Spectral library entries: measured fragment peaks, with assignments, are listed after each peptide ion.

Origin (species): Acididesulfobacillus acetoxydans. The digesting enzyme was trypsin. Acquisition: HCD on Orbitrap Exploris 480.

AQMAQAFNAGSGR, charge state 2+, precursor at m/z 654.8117
110.072 (33.5);
116.556 (7.9);
129.103 (100.0);
158.932 (8.6);
159.114 (93.0);
159.129 (9.4);
169.099 (8.2);
171.115 (9.0);
175.120 (28.0) y1;
183.078 (11.0) b2-NH3;
187.109 (42.4);
189.799 (7.4);
200.104 (55.0) b2;
209.104 (11.6);
239.329 (9.3);
240.136 (38.8);
258.148 (9.6);
331.145 (20.9) b3;
353.159 (12.1);
381.154 (15.3);
401.746 (27.9);
460.567 (12.3);
474.307 (13.5);
490.219 (15.1);
518.215 (31.1);
537.306 (12.1);
545.345 (58.1);
549.971 (14.0);
561.277 (11.7) y6;
586.648 (14.9);
586.986 (19.0);
588.309 (17.5);
637.300 (11.9);
644.835 (13.0);
646.329 (17.7);
648.684 (13.4);
649.013 (16.5);
667.343 (14.1);
674.388 (76.2);
693.351 (11.2);
708.343 (22.0) y7;
714.338 (9.7);
731.392 (11.5);
744.877 (14.9);
748.381 (15.9);
759.904 (56.1);
779.386 (23.7) y8;
790.415 (38.5);
802.480 (36.4);
823.951 (22.2);
845.424 (27.7);
865.433 (11.9);
879.470 (12.4);
879.970 (20.2);
881.966 (14.5);
882.478 (13.9);
888.479 (28.1);
889.468 (21.8);
907.447 (37.8) y9;
924.487 (13.6);
931.517 (18.1);
978.484 (25.4) y10;
1002.570 (14.4);
1073.610 (18.2);
1094.582 (13.7);
1109.519 (24.8) y11;
1161.579 (11.5);
1202.635 (10.2)
Estimated confidence: almost certain

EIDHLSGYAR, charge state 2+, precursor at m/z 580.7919
101.072 (4.6);
102.055 (4.6) a1;
110.072 (38.8) imm. H;
129.067 (3.0);
129.103 (21.6);
136.077 (4.8) imm. Y;
143.118 (2.5);
158.094 (5.3) y1-NH3;
159.114 (2.7);
173.130 (6.0) LS-CO internal;
175.120 (27.7) y1;
186.088 (2.1);
187.145 (3.4);
195.089 (5.1);
197.130 (5.8);
199.183 (2.8);
201.124 (3.9) LS internal;
215.141 (32.9) a2;
225.100 (10.0) DH-CO internal;
225.126 (6.0) b2-H2O;
246.158 (10.1) y2;
251.151 (4.8) HL internal;
253.094 (11.6) DH internal;
358.162 (2.4) b3;
366.180 (8.6) IDH internal;
393.207 (3.0) y7-H2O++;
402.214 (37.8) y7++;
431.202 (2.5);
449.217 (19.4) y4-NH3;
450.723 (5.2) y8-H2O++;
451.217 (3.7) y8-NH3++;
459.728 (33.3) y8++;
466.243 (17.0) y4;
467.230 (11.0) a4;
477.211 (23.1) b4-H2O;
495.223 (17.4) b4;
507.263 (4.0) y9-H2O++;
516.266 (9.1) y9++;
516.775 (6.4);
550.772 (3.3);
551.249 (2.2);
552.365 (10.3);
553.276 (100.0) y5;
562.301 (4.3);
562.777 (11.7);
571.290 (2.6);
571.786 (91.2) prec-H2O++;
572.804 (4.9);
590.293 (5.7) b5-H2O;
608.310 (6.3) b5;
648.340 (3.5);
660.359 (3.7);
666.361 (78.0) y6;
692.354 (2.9);
733.338 (2.4);
734.350 (3.7) b7-H2O;
752.350 (2.5);
756.404 (4.1);
781.923 (2.7);
783.390 (2.7);
803.420 (24.3) y7;
852.372 (2.4);
897.402 (3.0);
906.972 (4.0);
915.435 (4.6) b8;
918.450 (41.8) y8;
920.439 (3.0);
943.454 (2.8);
1022.509 (8.1)
Estimated confidence: almost certain

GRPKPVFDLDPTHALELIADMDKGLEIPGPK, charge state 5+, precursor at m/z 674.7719
110.072 (47.9) imm. H;
129.103 (48.9) y1-H2O;
304.208 (48.0);
318.205 (41.1) b6++;
377.743 (30.3);
391.736 (24.1) b7++;
398.242 (56.5) y4;
439.285 (26.9) b4;
449.255 (34.7) b8++;
469.789 (30.1) y9++;
478.602 (19.7);
487.598 (51.8) b13+++;
511.274 (31.3) b14+++;
511.610 (64.8);
548.970 (19.9) b15+++;
563.309 (100.0) b10++;
591.986 (44.2) b16+++;
629.676 (32.8) b17+++;
662.361 (27.3) b12++;
668.674 (37.7);
668.998 (36.2);
669.340 (52.8);
683.364 (21.0);
683.704 (30.9);
685.858 (19.6) y13++;
729.391 (23.4) b20+++;
742.400 (33.1) y14++;
749.063 (45.6) y21+++;
749.407 (64.1);
798.934 (27.4) y15++;
799.445 (33.4);
810.473 (58.8) y8;
811.488 (20.4);
863.463 (57.2) y16++;
863.784 (29.0);
864.136 (25.5);
887.477 (22.7) b16++;
887.959 (25.9);
912.805 (48.5);
913.470 (29.2);
920.014 (46.8) y17++;
920.495 (41.1);
944.503 (40.8);
945.018 (37.5);
955.521 (50.1) y18++;
1163.616 (21.9);
1308.101 (20.5)
Estimated confidence: almost certain

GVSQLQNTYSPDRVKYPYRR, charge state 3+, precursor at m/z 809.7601
101.352 (6.2);
105.066 (9.3);
129.103 (54.8) a2;
133.088 (5.4);
141.107 (4.9);
148.706 (5.1);
157.098 (35.9) b2;
175.120 (54.5) y1;
216.099 (27.8) SQ internal;
243.147 (5.9);
258.148 (16.4);
261.159 (7.3);
354.180 (6.5) b4-H2O;
355.168 (5.1) b4-NH3;
372.192 (8.2) b4;
485.276 (13.1) b5;
538.248 (6.2);
560.818 (5.5) y8-NH3++;
569.337 (38.8) y8++;
591.340 (8.9) y4;
640.288 (7.9);
640.841 (6.3);
675.377 (13.0) y10++;
684.357 (6.5);
686.034 (11.2);
710.374 (8.2) y11-NH3++;
718.899 (17.2) y11++;
719.386 (9.1);
723.035 (9.1);
723.379 (11.4);
728.406 (17.0);
728.720 (28.2) y17+++;
742.395 (6.9);
746.064 (6.1);
746.371 (10.8);
746.719 (7.6);
751.720 (8.2);
752.054 (32.8);
754.404 (10.3) y5;
757.731 (79.6) y18+++;
765.381 (8.2);
791.094 (7.6);
791.420 (14.0) y12-H2O++;
792.409 (7.8);
798.087 (15.0);
800.430 (26.9) y12++;
800.915 (24.1);
803.753 (22.2) prec-H2O+++;
804.087 (100.0) prec-NH3+++;
850.957 (23.9) y13++;
885.446 (8.3);
893.948 (9.7);
898.970 (10.8) y14-H2O++;
899.460 (25.5) y14-NH3++;
907.973 (56.4) y14++;
911.795 (10.0);
912.135 (22.6);
912.457 (21.9);
946.471 (7.2);
950.506 (7.1);
950.991 (8.6);
954.486 (7.4);
954.985 (11.6);
955.815 (7.5);
956.489 (7.8);
963.005 (20.2) y15-H2O++;
963.487 (36.3) y15-NH3++;
972.003 (67.0) y15++;
982.488 (8.7);
998.520 (7.0);
1019.545 (16.6) y16-H2O++;
1028.547 (52.4) y16++;
1035.559 (8.4);
1055.512 (7.1);
1092.583 (14.9) y17++;
1106.611 (11.6);
1119.068 (7.7);
1127.090 (26.1) b19++;
1127.581 (41.0) y18-NH3++;
1136.092 (40.6) y18++;
1158.605 (11.3)
Estimated confidence: almost certain